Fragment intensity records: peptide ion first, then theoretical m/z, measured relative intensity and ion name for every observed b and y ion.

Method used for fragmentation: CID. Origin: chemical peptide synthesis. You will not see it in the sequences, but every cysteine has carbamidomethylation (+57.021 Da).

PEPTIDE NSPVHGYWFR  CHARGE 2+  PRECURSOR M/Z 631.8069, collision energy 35
> [202.082] 1 <b2>
> [268.135] 1 <b5(2+)>
> [299.135] 2 <b3>
> [322.187] 2 <y2>
> [378.177] 1 <b7(2+)>
> [398.203] 2 <b4>
> [433.209] 26 <y6(2+)>
> [471.217] 1 <b8(2+)>
> [482.743] 2 <y7(2+)>
> [508.267] 6 <y3>
> [531.269] 100 <y8(2+)>
> [535.262] 9 <b5>
> [544.751] 1 <b9(2+)>
> [574.785] 19 <y9(2+)>
> [592.284] 3 <b6>
> [671.330] 5 <y4>
> [728.352] 33 <y5>
> [755.347] 3 <b7>
> [865.410] 29 <y6>
> [941.426] 2 <b8>
> [964.479] 4 <y7>
> [1061.532] 13 <y8>
> [1088.495] 2 <b9>
> [1148.564] 1 <y9>

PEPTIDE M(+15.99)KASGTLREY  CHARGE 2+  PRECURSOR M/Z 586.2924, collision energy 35
> [182.081] 2 <y1>
> [246.118] 1 <b5(2+)>
> [276.138] 30 <b2>
> [311.124] 2 <y2>
> [341.182] 1 <y5(2+)>
> [347.175] 32 <b3>
> [353.184] 1 <b7(2+)>
> [413.209] 1 <y7(2+)>
> [431.234] 11 <b8(2+)>
> [434.207] 7 <b4>
> [448.727] 1 <y8(2+)>
> [467.225] 11 <y3>
> [491.228] 3 <b5>
> [495.755] 58 <b9(2+)>
> [512.775] 7 <y9(2+)>
> [580.309] 7 <y4>
> [592.276] 1 <b6>
> [681.357] 8 <y5>
> [705.360] 4 <b7>
> [738.378] 30 <y6>
> [825.410] 100 <y7>
> [861.461] 9 <b8>
> [896.447] 99 <y8>
> [990.504] 2 <b9>
> [1024.542] 3 <y9>

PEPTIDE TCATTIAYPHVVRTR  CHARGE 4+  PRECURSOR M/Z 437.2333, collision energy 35
> [138.587] 1 <y2(2+)>
> [144.761] 1 <y3(3+)>
> [175.119] 2 <y1>
> [177.784] 1 <y4(3+)>
> [210.806] 1 <y5(3+)>
> [256.493] 2 <y6(3+)>
> [262.086] 7 <b2>
> [266.172] 1 <y4(2+)>
> [276.167] 1 <y2>
> [288.844] 9 <y7(3+)>
> [315.706] 6 <y5(2+)>
> [333.123] 1 <b3>
> [343.198] 8 <y8(3+)>
> [366.877] 15 <y9(3+)>
> [384.235] 8 <y6(2+)>
> [404.572] 7 <y10(3+)>
> [432.762] 25 <y7(2+)>
> [434.170] 1 <b4>
> [471.937] 3 <y12(3+)>
> [490.922] 1 <b13(3+)>
> [495.616] 9 <y13(3+)>
> [514.293] 38 <y8(2+)>
> [524.605] 1 <b14(3+)>
> [531.336] 3 <y4>
> [535.218] 11 <b5>
> [548.959] 9 <y14(3+)>
> [549.812] 100 <y9(2+)>
> [558.761] 1 <b10(2+)>
> [606.354] 11 <y10(2+)>
> [608.295] 1 <b11(2+)>
> [630.405] 8 <y5>
> [648.302] 7 <b6>
> [656.878] 10 <y11(2+)>
> [657.829] 3 <b12(2+)>
> [719.339] 7 <b7>
> [735.880] 1 <b13(2+)>
> [767.464] 1 <y6>
> [786.404] 1 <b14(2+)>
> [864.516] 1 <y7>
> [882.403] 1 <b8>

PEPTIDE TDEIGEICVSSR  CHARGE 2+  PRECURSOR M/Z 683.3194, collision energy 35
> [217.082] 7 <b2>
> [262.151] 7 <y2>
> [346.124] 25 <b3>
> [349.183] 25 <y3>
> [361.187] 1 <y6(2+)>
> [448.251] 11 <y4>
> [454.219] 1 <y8(2+)>
> [459.209] 22 <b4>
> [510.761] 5 <y9(2+)>
> [516.230] 5 <b5>
> [575.282] 14 <y10(2+)>
> [608.282] 58 <y5>
> [645.273] 20 <b6>
> [721.366] 41 <y6>
> [758.357] 23 <b7>
> [850.409] 14 <y7>
> [907.430] 100 <y8>
> [918.387] 7 <b8>
> [1017.456] 18 <b9>
> [1020.514] 23 <y9>
> [1104.488] 11 <b10>
> [1149.557] 6 <y10>
> [1191.520] 3 <b11>
> [1264.584] 1 <y11>

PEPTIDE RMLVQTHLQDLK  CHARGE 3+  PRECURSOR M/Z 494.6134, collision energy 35
> [147.113] 5 <y1>
> [188.116] 1 <y3(2+)>
> [201.120] 1 <b3(2+)>
> [250.654] 1 <b4(2+)>
> [252.145] 1 <y4(2+)>
> [260.197] 100 <y2>
> [288.149] 1 <b2>
> [314.684] 3 <b5(2+)>
> [365.207] 1 <b6(2+)>
> [375.224] 8 <y3>
> [377.216] 5 <y6(2+)>
> [401.233] 9 <b3>
> [427.740] 2 <y7(2+)>
> [433.737] 22 <b7(2+)>
> [490.279] 1 <b8(2+)>
> [500.301] 9 <b4>
> [503.282] 4 <y4>
> [541.304] 1 <y9(2+)>
> [554.308] 12 <b9(2+)>
> [597.846] 2 <y10(2+)>
> [616.366] 12 <y5>
> [628.360] 10 <b5>
> [663.366] 7 <y11(2+)>
> [668.364] 21 <b11(2+)>
> [729.408] 7 <b6>
> [753.425] 6 <y6>
> [854.473] 3 <y7>
> [866.466] 6 <b7>
> [979.551] 2 <b8>
> [982.532] 1 <y8>
> [1081.600] 1 <y9>
> [1222.636] 1 <b10>

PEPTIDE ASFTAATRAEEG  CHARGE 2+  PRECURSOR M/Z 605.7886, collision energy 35
> [205.082] 11 <y2>
> [306.145] 1 <b3>
> [334.124] 6 <y3>
> [367.177] 1 <y7(2+)>
> [403.711] 1 <b8(2+)>
> [405.162] 9 <y4>
> [407.193] 8 <b4>
> [439.230] 3 <b9(2+)>
> [453.220] 1 <y9(2+)>
> [478.230] 17 <b5>
> [503.751] 22 <b10(2+)>
> [526.754] 17 <y10(2+)>
> [549.267] 11 <b6>
> [561.263] 21 <y5>
> [568.273] 100 <b11(2+)>
> [570.270] 2 <y11(2+)>
> [650.314] 7 <b7>
> [662.310] 26 <y6>
> [733.348] 49 <y7>
> [804.385] 19 <y8>
> [806.416] 37 <b8>
> [877.453] 31 <b9>
> [905.432] 12 <y9>
> [1006.495] 83 <b10>
> [1052.501] 2 <y10>
> [1135.538] 1 <b11>
> [1139.533] 1 <y11>

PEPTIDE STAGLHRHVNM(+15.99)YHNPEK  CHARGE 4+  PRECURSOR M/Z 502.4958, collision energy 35
> [147.113] 3 <y1>
> [187.108] 26 <y3(2+)>
> [189.087] 13 <b2>
> [241.801] 7 <b7(3+)>
> [244.129] 2 <y4(2+)>
> [260.124] 1 <b3>
> [263.129] 1 <y6(3+)>
> [276.155] 2 <y2>
> [284.148] 1 <b6(2+)>
> [287.488] 3 <b8(3+)>
> [312.659] 3 <y5(2+)>
> [317.146] 2 <b4>
> [350.155] 1 <y8(3+)>
> [358.525] 1 <b10(3+)>
> [362.198] 4 <b7(2+)>
> [373.208] 11 <y3>
> [383.178] 1 <y9(3+)>
> [394.190] 3 <y6(2+)>
> [407.537] 14 <b11(3+)>
> [428.865] 8 <y10(3+)>
> [430.230] 5 <b5>
> [461.891] 3 <b12(3+)>
> [480.262] 5 <b9(2+)>
> [480.898] 41 <y11(3+)>
> [507.577] 2 <b13(3+)>
> [524.729] 7 <y8(2+)>
> [526.585] 21 <y12(3+)>
> [537.284] 6 <b10(2+)>
> [545.592] 27 <b14(3+)>
> [564.279] 12 <y13(3+)>
> [567.289] 3 <b6>
> [574.264] 9 <y9(2+)>
> [610.801] 100 <b11(2+)>
> [620.957] 63 <b16(3+)>
> [624.310] 13 <y5>
> [640.648] 31 <y16(3+)>
> [642.793] 6 <y10(2+)>
> [692.333] 4 <b12(2+)>
> [720.844] 2 <y11(2+)>
> [723.390] 4 <b7>
> [760.862] 2 <b13(2+)>
> [787.373] 1 <y6>
> [789.373] 3 <y12(2+)>
> [817.884] 6 <b14(2+)>
> [845.915] 2 <y13(2+)>
> [860.449] 1 <b8>
> [874.426] 1 <y14(2+)>
> [934.409] 1 <y7>
> [1048.452] 1 <y8>
> [1147.520] 1 <y9>

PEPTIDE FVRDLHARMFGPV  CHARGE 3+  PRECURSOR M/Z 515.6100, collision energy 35
> [202.126] 1 <b3(2+)>
> [215.139] 6 <y2>
> [247.144] 1 <b2>
> [272.160] 5 <y3>
> [316.182] 1 <b5(2+)>
> [384.711] 11 <b6(2+)>
> [389.207] 1 <y7(2+)>
> [403.245] 6 <b3>
> [419.229] 1 <y4>
> [420.230] 4 <b7(2+)>
> [457.737] 18 <y8(2+)>
> [498.280] 23 <b8(2+)>
> [518.272] 1 <b4>
> [550.269] 1 <y5>
> [563.801] 3 <b9(2+)>
> [631.356] 2 <b5>
> [637.335] 14 <b10(2+)>
> [649.843] 2 <y11(2+)>
> [665.846] 100 <b11(2+)>
> [699.377] 1 <y12(2+)>
> [706.370] 4 <y6>
> [714.372] 3 <b12(2+)>
> [768.415] 1 <b6>
> [777.408] 20 <y7>
> [839.452] 1 <b7>
> [914.466] 1 <y8>

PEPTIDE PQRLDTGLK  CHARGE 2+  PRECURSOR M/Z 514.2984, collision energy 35
> [147.113] 1 <y1>
> [209.637] 1 <y4(2+)>
> [226.119] 1 <b2>
> [248.156] 1 <b4(2+)>
> [260.197] 3 <y2>
> [267.150] 1 <y5(2+)>
> [305.669] 2 <b5(2+)>
> [317.218] 2 <y3>
> [356.193] 1 <b6(2+)>
> [382.220] 3 <b3>
> [384.704] 2 <b7(2+)>
> [401.743] 1 <y7(2+)>
> [418.266] 83 <y4>
> [441.246] 3 <b8(2+)>
> [465.772] 3 <y8(2+)>
> [495.304] 2 <b4>
> [533.293] 1 <y5>
> [610.331] 100 <b5>
> [646.377] 3 <y6>
> [711.378] 2 <b6>
> [768.400] 11 <b7>
> [802.478] 3 <y7>
> [881.484] 33 <b8>
> [930.537] 1 <y8>

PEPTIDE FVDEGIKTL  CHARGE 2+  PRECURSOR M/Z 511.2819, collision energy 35
> [233.150] 15 <y2>
> [247.144] 28 <b2>
> [266.179] 1 <y5(2+)>
> [361.245] 28 <y3>
> [362.171] 17 <b3>
> [388.213] 1 <y7(2+)>
> [395.211] 1 <b7(2+)>
> [437.748] 4 <y8(2+)>
> [445.735] 13 <b8(2+)>
> [474.329] 4 <y4>
> [491.214] 10 <b4>
> [531.350] 16 <y5>
> [548.235] 3 <b5>
> [660.393] 12 <y6>
> [661.319] 29 <b6>
> [775.420] 100 <y7>
> [789.414] 15 <b7>
> [874.488] 3 <y8>
> [890.462] 15 <b8>

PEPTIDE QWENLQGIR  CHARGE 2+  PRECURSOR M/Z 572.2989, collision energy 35
> [175.119] 17 <y1>
> [237.145] 1 <y4(2+)>
> [288.203] 34 <y2>
> [315.145] 9 <b2>
> [345.224] 100 <y3>
> [415.230] 8 <y7(2+)>
> [444.188] 6 <b3>
> [473.283] 72 <y4>
> [508.270] 9 <y8(2+)>
> [558.231] 6 <b4>
> [586.367] 23 <y5>
> [671.315] 5 <b5>
> [700.410] 30 <y6>
> [799.373] 5 <b6>
> [829.453] 31 <y7>
> [856.395] 27 <b7>
> [969.479] 6 <b8>
> [1015.532] 4 <y8>

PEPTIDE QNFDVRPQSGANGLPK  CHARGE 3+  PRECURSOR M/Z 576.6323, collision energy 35
> [179.128] 1 <y3(2+)>
> [243.109] 3 <b2>
> [244.166] 7 <y2>
> [300.179] 1 <y6(2+)>
> [357.250] 2 <y3>
> [372.206] 4 <y8(2+)>
> [390.177] 2 <b3>
> [414.271] 1 <y4>
> [429.217] 2 <b7(2+)>
> [436.235] 1 <y9(2+)>
> [484.762] 21 <y10(2+)>
> [493.246] 1 <b8(2+)>
> [505.204] 5 <b4>
> [528.314] 5 <y5>
> [536.762] 3 <b9(2+)>
> [562.812] 58 <y11(2+)>
> [565.273] 18 <b10(2+)>
> [599.351] 2 <y6>
> [604.273] 2 <b5>
> [612.346] 100 <y12(2+)>
> [656.373] 4 <y7>
> [669.860] 34 <y13(2+)>
> [686.324] 1 <b13(2+)>
> [742.866] 5 <b14(2+)>
> [743.394] 50 <y14(2+)>
> [743.405] 50 <y8>
> [760.374] 1 <b6>
> [800.416] 4 <y15(2+)>
> [857.426] 1 <b7>
> [871.463] 1 <y9>
> [968.516] 3 <y10>
> [985.485] 1 <b8>
> [1129.538] 1 <b10>
> [1338.712] 1 <y13>